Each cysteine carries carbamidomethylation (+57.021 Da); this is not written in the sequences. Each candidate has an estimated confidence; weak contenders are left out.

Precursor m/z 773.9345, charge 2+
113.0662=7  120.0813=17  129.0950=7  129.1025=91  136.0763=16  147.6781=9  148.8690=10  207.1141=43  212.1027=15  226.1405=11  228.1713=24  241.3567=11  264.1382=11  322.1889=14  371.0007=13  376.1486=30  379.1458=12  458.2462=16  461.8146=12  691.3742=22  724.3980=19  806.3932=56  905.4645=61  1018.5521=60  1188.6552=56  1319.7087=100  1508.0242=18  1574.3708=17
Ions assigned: 691.3742: y(6), 806.3932: y(7) +D, 905.4645: y(8) +V, 1018.5521: y(9) +L, 1188.6552: y(11) +GL, 1319.7087: y(12) +M, 724.3980: y(13)++ +K, 228.1713: b(2) +VK
Candidate peptides: {"VKMGLLVDLTNTSR": "firm, 99%"}
PTMs: none
Intensity explained: 51%
Cleavages seen: 7 of 13
Protein: mRNA-capping enzyme (RNGTT, O60942)
Organism: Homo sapiens
Precursor neutral mass: 1545.854 Da
Order not shown by the fragments: G4-L5, L9-R14

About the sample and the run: Organism of origin: Homo sapiens. Proteolysis was carried out with trypsin. Note that fragmentation was by HCD.